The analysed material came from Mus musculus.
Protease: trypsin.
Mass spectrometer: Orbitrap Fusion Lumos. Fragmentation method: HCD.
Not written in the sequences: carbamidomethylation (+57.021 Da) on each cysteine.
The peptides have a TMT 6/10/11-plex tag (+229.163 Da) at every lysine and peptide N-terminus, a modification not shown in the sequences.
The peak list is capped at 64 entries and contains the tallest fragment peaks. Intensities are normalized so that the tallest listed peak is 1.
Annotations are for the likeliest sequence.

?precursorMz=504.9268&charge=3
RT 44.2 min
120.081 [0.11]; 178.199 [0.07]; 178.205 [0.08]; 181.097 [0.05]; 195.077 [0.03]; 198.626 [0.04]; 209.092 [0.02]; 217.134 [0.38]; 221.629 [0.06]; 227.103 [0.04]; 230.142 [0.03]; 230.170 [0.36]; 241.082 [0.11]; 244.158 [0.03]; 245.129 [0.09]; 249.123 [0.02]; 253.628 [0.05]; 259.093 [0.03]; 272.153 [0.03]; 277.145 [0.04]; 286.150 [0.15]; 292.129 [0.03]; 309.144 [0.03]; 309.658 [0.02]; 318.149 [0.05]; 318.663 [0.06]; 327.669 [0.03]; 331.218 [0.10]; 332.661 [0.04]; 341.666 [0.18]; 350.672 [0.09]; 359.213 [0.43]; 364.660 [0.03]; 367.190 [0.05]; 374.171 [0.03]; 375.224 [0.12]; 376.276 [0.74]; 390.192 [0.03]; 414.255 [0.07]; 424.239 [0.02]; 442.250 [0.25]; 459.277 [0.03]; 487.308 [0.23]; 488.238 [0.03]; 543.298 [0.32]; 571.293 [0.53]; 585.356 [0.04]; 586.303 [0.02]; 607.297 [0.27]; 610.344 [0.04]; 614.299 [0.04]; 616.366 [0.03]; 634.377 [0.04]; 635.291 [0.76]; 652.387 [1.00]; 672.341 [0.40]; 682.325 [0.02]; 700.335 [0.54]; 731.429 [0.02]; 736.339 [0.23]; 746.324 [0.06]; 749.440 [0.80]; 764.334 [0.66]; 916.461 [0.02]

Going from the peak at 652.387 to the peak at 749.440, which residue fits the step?
A gap of 97.053 fits proline (P), residue mass 97.053.

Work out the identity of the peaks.
imm(F) = 120.081, internal EP-18 = 209.092, internal PF-28 = 217.134, internal EP = 227.103, whole tag = 230.170, internal EE-18 = 241.082, y2-18^2 = 244.158, internal PF = 245.129, internal EE = 259.093, a1 = 331.218, b1 = 359.213, internal EPF = 374.171, y4^2 = 375.224, y1 = 376.276, b2-64 = 442.250, y2-18 = 487.308, b2-18 = 488.238, b3-64 = 571.293, a3 = 607.297, y3-18 = 634.377, b3 = 635.291, y3 = 652.387, b4-64 = 700.335, y4-18 = 731.429, a4 = 736.339, b4-18 = 746.324, y4 = 749.440, b4 = 764.334

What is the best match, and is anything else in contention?
EM(+15.99)EEPFEK - 99%

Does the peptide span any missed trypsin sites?
None.

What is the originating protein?
Adenylosuccinate lyase (Adsl, P54822), residues 277 to 284.